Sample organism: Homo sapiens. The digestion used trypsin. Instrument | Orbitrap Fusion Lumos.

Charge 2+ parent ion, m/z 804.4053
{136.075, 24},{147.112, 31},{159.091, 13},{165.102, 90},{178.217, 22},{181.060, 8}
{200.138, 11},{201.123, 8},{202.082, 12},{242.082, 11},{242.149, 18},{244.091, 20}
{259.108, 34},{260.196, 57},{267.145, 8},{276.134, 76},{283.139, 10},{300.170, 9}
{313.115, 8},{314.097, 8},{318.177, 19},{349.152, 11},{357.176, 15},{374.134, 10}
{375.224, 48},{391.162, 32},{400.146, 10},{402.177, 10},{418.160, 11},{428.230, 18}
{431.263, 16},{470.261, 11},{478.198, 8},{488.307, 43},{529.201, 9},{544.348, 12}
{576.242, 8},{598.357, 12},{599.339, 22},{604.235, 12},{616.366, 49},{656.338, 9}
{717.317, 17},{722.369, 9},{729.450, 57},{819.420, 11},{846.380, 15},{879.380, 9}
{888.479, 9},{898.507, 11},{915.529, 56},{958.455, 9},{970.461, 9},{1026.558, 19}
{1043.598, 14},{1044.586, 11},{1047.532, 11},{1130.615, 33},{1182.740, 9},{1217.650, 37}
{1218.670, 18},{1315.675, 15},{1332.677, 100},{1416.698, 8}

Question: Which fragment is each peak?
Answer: 147.112 y1 +K; 260.196 y2 +L; 375.224 y3 +D; 488.307 y4 +I; 616.366 y5 +Q; 729.450 y6 +L; 915.529 y7 +W; 1130.615 y9 +SQ; 1217.650 y10 +S; 1332.677 y11 +D; 276.134 b2 +FQ; 391.162 b3 +D; 478.198 b4 +S; 598.357 y5-H2O; 599.339 y5-NH3; 898.507 y7-NH3; 1026.558 y8-NH3; 259.108 b2-NH3; 374.134 b3-NH3; 242.149 int. LQ; 244.091 int. QD; 300.170 int. WL; 357.176 int. QID; 402.177 int. SQW; 418.160 int. QDSS; 428.230 int. QWL; 470.261 int. LQID; 159.091 immonium W

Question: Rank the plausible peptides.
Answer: FQDSSQWLQIDLK
Match probability: 0.99

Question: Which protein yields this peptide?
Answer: Retinoschisin (RS1, O15537), residues 116 to 128.